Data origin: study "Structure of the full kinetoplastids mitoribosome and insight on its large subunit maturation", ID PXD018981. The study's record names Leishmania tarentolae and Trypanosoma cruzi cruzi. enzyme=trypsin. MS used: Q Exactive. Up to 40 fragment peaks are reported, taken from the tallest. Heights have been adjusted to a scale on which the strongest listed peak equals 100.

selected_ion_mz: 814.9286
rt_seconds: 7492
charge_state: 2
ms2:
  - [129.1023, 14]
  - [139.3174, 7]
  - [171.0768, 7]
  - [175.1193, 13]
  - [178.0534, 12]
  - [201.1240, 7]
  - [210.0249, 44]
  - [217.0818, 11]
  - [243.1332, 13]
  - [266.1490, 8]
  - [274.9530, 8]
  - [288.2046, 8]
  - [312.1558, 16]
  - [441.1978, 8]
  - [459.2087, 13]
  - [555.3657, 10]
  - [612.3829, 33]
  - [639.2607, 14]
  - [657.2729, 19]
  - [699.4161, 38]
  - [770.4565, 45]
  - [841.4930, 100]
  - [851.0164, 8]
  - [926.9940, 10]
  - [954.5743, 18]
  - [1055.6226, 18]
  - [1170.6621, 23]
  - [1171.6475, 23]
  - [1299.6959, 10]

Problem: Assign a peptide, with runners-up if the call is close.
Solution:
* ESLEDTIAASGPAVLR (0.99)

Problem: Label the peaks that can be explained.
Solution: 841.4930 [y9], 770.4565 [y8], 699.4161 [y7], 612.3829 [y6], 1170.6621 [y12], 657.2729 [b6-H2O], 1055.6226 [y11], 954.5743 [y10], 312.1558 [b3-H2O], 243.1332 [int LE], 459.2087 [b4], 175.1193 [y1], 217.0818 [b2], 1299.6959 [y13], 555.3657 [y5], 288.2046 [y2], 441.1978 [b4-H2O], 201.1240 [int SL]